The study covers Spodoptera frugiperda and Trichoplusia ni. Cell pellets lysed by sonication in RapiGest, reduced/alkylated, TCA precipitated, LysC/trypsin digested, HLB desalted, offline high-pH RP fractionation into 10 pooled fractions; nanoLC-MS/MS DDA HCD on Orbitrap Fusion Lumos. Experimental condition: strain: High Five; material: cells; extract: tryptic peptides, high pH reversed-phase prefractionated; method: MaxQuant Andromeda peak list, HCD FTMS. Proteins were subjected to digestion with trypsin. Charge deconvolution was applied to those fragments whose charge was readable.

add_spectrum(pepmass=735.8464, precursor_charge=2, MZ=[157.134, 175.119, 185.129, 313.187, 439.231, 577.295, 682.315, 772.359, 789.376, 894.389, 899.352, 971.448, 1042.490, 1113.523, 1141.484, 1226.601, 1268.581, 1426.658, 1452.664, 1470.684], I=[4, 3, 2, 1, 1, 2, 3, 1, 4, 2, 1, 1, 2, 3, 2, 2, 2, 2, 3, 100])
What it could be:
1) ALQLEPDNETYR + a sodium ion in place of a proton (+21.982 Da) (site open)	good
Protein's organism: Trichoplusia ni; Observed mass: 1469.678 Da
Peaks accounted for: y1 175.12 | y3 439.23 | y5 682.32 | y7 894.39 | b2 185.13 | b3 313.19 | b5 577.30 | b7 789.38 | y9-NH3 1141.48 | a2 157.13 | precursor 1470.68